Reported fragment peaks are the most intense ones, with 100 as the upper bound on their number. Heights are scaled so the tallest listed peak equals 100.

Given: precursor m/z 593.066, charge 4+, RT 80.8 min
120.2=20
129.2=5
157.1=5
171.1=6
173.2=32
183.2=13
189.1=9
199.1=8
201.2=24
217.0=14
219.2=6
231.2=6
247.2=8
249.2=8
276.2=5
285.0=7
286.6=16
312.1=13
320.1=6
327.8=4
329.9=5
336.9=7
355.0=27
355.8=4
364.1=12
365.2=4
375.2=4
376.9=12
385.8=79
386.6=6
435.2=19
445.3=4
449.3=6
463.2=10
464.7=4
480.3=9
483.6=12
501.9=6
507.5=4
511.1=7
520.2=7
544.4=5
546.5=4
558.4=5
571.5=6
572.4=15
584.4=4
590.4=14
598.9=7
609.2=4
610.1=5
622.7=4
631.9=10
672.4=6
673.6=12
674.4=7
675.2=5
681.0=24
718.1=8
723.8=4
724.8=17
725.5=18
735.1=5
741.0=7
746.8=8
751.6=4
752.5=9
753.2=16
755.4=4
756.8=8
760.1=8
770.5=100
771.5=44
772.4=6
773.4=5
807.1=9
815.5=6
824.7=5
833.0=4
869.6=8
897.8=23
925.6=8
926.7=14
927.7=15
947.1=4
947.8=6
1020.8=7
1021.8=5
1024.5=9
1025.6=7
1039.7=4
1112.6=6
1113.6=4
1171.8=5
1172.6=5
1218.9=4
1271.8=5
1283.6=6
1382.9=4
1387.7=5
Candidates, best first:
* ISEFVFQHLNDIGVPTHFIR	near certain, 99%
Modifications: none
Theoretical neutral mass: 2368.2328 Da
Share of listed intensity explained: 49%
Bond coverage: 12 of 19
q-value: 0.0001
Protein: Phosphoribosylaminoimidazole-succinocarboxamide synthase (purC, B7L1X6)
Order not fixed by the main ion series: I1-S2, F6-Q7, H8-D11, F18-R20
Labelled peaks:
  120.2 immonium F
  173.2 a2
  183.2 b2-18
  201.2 b2
  286.6 y4(2+)
  312.1 b3-18
  385.8 y10(3+) or y6(2+)
  435.2 y3
  558.4 b5-18
  572.4 y4
  631.9 y16(3+)
  673.6 y5
  674.4 y5 isotope
  681.0 y17(3+)
  752.5 y6-18
  760.1 y13(2+)
  770.5 y6
  771.5 y6 isotope
  869.6 y7
  897.8 y15(2+)
  926.7 y8
  947.1 y16(2+)
  1020.8 y17(2+)
  1039.7 y9

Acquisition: Sample origin: Methylorubrum extorquens PA1. Sample conditions: strain: PA1; material: bacterial cells. Cleavage enzyme: trypsin. The peptide ions were fragmented by HCD; the mass spectrometer was Orbitrap Fusion. Low-resolution MS/MS; allow 0.5 m/z on fragment masses.